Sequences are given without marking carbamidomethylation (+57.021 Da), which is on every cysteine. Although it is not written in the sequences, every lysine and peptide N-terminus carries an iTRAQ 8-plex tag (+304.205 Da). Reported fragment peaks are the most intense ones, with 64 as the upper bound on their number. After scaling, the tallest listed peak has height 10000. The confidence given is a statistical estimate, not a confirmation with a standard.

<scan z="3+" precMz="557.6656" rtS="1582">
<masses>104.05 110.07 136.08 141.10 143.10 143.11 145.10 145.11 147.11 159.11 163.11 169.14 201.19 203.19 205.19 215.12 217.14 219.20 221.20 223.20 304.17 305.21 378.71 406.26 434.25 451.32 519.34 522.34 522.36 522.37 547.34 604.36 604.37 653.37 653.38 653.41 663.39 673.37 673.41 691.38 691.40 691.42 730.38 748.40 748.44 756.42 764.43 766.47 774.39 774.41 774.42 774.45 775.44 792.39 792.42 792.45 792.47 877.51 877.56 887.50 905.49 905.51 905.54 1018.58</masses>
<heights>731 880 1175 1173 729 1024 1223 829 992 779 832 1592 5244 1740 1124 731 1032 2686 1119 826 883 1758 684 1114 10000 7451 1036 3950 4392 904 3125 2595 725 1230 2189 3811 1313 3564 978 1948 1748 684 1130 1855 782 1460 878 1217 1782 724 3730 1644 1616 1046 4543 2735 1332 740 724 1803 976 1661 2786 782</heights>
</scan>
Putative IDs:
* ELGSTLLMAK, probability 99%
PTMs: only the fixed ones
Chemical formula: C60[13C]14H131N17[15N]2O21S
Calculated mass: 1669.9898 Da
Precursor error: -8.9 ppm
Intensity explained: 42%
Measured neutral mass: 1669.975 Da
Peaks accounted for: 451.32 y1; 522.36 y2; 653.41 y3; 766.47 y4; 434.25 b1; 547.34 b2; 604.36 b3; 691.40 b4; 792.45 b5; 905.54 b6; 774.42 b5-H2O; 887.50 b6-H2O; 406.26 a1; 519.34 a2; 104.05 imm(M); 305.21 intact tag

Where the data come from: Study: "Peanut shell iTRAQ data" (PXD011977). The sample was obtained from Arachis hypogaea. Enzymatic digestion was performed using trypsin. The measurements were made on TripleTOF 5600.